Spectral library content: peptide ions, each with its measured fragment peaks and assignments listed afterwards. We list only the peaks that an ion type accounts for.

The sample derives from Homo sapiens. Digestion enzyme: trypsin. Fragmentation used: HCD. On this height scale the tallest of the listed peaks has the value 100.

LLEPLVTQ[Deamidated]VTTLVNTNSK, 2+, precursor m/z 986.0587
-----
129.103:8 (y1-H2O)
183.115:7 (internal VT-H2O)
183.150:76 (internal PL-CO)
185.166:15 (internal LV-CO)
199.182:93 (a2)
201.125:8 (internal VT)
211.145:100 (internal PL)
213.161:6 (internal LV)
216.099:8 (internal NT)
227.176:64 (b2)
231.099:8 (internal TQ[Deamidated])
234.146:13 (y2)
243.135:13 (internal LE)
310.214:53 (internal PLV)
312.157:7 (internal VTQ[Deamidated]-H2O)
322.178:7 (internal LEP-H2O)
330.171:10 (internal VTQ[Deamidated])
331.163:9 (y3-NH3)
340.189:10 (internal LEP)
348.190:15 (y3)
356.220:9 (b3)
411.264:13 (internal PLVT)
439.258:8 (internal EPLV)
449.237:25 (y4)
453.276:9 (b4)
540.306:19 (internal PLVTQ[Deamidated])
545.272:9 (y5-H2O)
546.256:17 (y5-NH3)
563.281:63 (y5)
566.354:8 (b5)
639.376:10 (internal PLVTQ[Deamidated]V)
662.350:45 (y6)
665.429:8 (b6)
775.435:25 (y7)
876.483:30 (y8)
959.519:6 (y9-H2O)
977.531:62 (y9)
1059.578:6 (y10-NH3)
1076.599:36 (y10)
1205.646:19 (y11)
1306.693:50 (y12)
1405.766:17 (y13)
1615.904:8 (y15)
-----
Assignment confidence: secure

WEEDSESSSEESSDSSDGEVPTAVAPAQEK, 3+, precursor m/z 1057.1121
-----
252.135:4 (internal PTA-H2O)
270.145:5 (internal PTA)
302.098:3 (internal DGE)
316.128:3 (b2)
369.212:6 (internal VPTA)
440.252:3 (internal PTAVA)
445.170:3 (b3)
506.278:28 (y10++)
555.812:4 (y11++)
560.199:2 (b4)
572.303:39 (y5)
625.328:1 (y6-H2O)
643.340:32 (y6)
647.226:2 (b5)
742.409:12 (y7)
758.267:3 (b6-H2O)
776.275:4 (b6)
813.447:13 (y8)
863.310:3 (b7)
914.492:8 (y9)
950.331:2 (b8)
993.530:5 (y10-H2O)
1011.547:100 (y10)
1019.366:2 (b9-H2O)
1110.616:7 (y11)
1148.398:4 (b10-H2O)
1166.408:4 (b10)
1277.434:2 (b11-H2O)
1295.451:6 (b11)
1364.481:2 (b12-H2O)
1382.477:3 (b12)
1584.528:1 (b14)
2059.716:5 (b19)
2158.741:4 (b20)
-----
Assignment confidence: secure